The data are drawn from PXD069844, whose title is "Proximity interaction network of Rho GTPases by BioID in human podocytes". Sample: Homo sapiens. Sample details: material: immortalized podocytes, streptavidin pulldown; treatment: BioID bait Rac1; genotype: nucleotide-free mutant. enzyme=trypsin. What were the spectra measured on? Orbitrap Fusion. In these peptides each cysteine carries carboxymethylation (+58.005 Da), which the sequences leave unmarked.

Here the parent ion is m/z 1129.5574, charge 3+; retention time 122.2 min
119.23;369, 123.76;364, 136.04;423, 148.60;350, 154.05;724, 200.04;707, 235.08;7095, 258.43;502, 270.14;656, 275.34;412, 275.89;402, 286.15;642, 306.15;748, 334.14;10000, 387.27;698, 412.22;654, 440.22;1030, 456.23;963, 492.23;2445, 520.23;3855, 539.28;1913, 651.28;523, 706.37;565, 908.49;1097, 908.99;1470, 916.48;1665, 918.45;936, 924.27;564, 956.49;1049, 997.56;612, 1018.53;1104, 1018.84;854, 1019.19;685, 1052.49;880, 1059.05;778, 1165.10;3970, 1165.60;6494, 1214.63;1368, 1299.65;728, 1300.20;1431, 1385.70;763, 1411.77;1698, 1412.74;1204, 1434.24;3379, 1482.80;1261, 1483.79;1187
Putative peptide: SM[+15.9949]VWPGDGLVPDTAEPHVAPSPTLPSTEDVIR
Conf.: 0.90
Runners-up: none in contention
PTMs: oxidation on M2
Elemental formula: C149H232N38O50S
Mass error: +0.1 ppm
Intensity explained: 76%
Cleavages seen: 12 of 31
Taxon: Homo sapiens
Measured neutral mass: 3385.650 Da
Stretches of unproven order: S1-M2, G6-L9, P11-D12, T13-E15, P16-V18, P20-L24, P25-D29, V30-R32
Marked peaks: 235.08 -> b2; 270.14 -> b3-CH4SO; 306.15 -> a3; 334.14 -> b3; 387.27 -> y3; 440.22 -> int(PGDGL); 456.23 -> b4-CH4SO; 492.23 -> a4; 520.23 -> b4; 539.28 -> int(PGDGLV); 706.37 -> y13++; 908.49 -> y17++; 908.99 -> y17++ 13C; 916.48 -> y8; 1059.05 -> y20++; 1165.10 -> y22++; 1165.60 -> y22++ 13C; 1214.63 -> y23++; 1385.70 -> y27++; 1411.77 -> y13; 1434.24 -> y28++; 1482.80 -> y14